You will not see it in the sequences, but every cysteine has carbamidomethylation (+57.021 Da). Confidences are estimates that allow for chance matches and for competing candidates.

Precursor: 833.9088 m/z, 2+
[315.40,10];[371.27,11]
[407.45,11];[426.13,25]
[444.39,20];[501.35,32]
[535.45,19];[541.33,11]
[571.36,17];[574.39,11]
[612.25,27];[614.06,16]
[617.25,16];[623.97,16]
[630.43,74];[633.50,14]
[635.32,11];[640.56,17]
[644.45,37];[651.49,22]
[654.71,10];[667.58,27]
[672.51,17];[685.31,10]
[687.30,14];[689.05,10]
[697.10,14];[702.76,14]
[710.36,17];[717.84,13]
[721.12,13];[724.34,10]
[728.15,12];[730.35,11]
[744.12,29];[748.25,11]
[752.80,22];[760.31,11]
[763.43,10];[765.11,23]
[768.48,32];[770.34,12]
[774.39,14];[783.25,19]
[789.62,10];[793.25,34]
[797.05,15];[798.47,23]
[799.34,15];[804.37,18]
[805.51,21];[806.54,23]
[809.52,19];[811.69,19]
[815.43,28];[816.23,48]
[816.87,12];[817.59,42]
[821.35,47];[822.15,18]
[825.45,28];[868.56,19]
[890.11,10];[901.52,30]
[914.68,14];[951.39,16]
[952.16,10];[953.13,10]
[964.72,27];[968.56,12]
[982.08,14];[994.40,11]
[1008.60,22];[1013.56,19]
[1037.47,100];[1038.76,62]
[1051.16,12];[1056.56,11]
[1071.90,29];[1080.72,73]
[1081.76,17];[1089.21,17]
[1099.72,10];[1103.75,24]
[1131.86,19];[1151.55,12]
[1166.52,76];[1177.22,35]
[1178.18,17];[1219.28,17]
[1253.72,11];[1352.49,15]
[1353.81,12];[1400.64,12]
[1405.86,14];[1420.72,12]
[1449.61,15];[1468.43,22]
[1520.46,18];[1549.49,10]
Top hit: GAADWQ(+0.98)PYFDALLAK
Posterior probability: 90%
Theoretical neutral mass: 1665.8039 Da
Error: -0.5 ppm
Share of listed intensity explained: 18%
Bond coverage: 4 of 14
Precursor neutral mass: 1665.803 Da
Residues the ladder does not order: A2-W5, Q6-A11, A14-K15
Identified fragments: 1037.47: y9+ or b9+, 1166.52: y10+, 630.43: y6+ or b6+, 501.35: b5+, 612.25: b6-H2O+, 805.51: y14++, 444.39: y4+, 710.36: b7-NH3+, 1449.61: b13+

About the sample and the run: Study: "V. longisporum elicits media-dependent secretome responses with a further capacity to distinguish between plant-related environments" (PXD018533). The sample derives from Verticillium longisporum. Supernatant proteins precipitated with TCA/acetone, separated by 12% SDS-PAGE, lanes cut into ten slices, in-gel trypsin digestion; C18 PepMap nano-LC with LTQ Velos Pro MS/MS; Proteome Discoverer Sequest/Mascot search, spectral counting. Recorded for this sample: strain: Vl43; material: culture supernatant (exoproteome); medium: simulated xylem medium; time: 4 days in test medium after 4 days pre-culture. Enzyme used for proteolysis: trypsin. Data were collected with CID fragmentation on LTQ Orbitrap Velos. Expect fragment mass errors of up to 0.5 m/z.